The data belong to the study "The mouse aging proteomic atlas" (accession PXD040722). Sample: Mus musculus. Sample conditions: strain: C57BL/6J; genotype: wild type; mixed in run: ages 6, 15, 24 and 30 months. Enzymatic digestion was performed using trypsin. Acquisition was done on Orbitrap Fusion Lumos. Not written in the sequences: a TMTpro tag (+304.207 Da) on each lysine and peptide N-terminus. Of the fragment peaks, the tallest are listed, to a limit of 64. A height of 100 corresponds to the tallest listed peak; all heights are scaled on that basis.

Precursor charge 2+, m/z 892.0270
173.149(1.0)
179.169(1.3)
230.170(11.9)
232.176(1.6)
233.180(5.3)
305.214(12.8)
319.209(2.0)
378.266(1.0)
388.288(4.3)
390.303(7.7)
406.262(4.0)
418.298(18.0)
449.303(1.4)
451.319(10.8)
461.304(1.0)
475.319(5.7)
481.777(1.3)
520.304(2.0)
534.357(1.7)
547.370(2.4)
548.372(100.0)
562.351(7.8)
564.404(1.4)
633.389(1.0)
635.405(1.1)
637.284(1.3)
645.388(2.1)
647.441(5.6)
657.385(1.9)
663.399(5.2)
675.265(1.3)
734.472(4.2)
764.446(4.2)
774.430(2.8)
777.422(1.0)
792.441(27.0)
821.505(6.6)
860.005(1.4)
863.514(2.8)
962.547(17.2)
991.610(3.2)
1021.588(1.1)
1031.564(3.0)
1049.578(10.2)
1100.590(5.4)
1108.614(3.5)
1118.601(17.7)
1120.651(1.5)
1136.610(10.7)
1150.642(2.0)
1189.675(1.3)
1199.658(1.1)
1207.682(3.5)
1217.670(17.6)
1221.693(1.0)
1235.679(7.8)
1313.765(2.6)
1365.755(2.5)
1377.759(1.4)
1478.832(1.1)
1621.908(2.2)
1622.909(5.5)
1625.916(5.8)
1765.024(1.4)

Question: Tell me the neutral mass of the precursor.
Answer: Mass (neutral) 1782.039 Da, computed as (m/z − 1.00728) × 2.

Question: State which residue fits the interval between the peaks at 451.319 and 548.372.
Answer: The gap comes to 97.053. The residue that fits is proline (P), residue mass 97.053.

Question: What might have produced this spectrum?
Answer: LGSTEVASSVPK 0.99

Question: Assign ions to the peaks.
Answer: tag ion 305.214, a1 390.303, b1 418.298, y1 451.319, b2 475.319, a3 534.357, y2 548.372, b3 562.351, a4 635.405, b4-18 645.388, y3 647.441, b4 663.399, y4 734.472, a5 764.446, b5-18 774.430, b5 792.441, y5 821.505, b7 962.547, y7 991.610, a8 1021.588, b8-18 1031.564, b8 1049.578, a9 1108.614, b9-18 1118.601, y8 1120.651, b9 1136.610, a10 1207.682, b10-18 1217.670, y9 1221.693, b10 1235.679, y11 1365.755

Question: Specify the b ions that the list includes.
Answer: b1, b2, b3, b4, b5, b7, b8, b9 and b10.

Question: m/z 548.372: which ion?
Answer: The identity of the m/z 548.372 peak is y2: the last 2 residues (PK), charge 1+.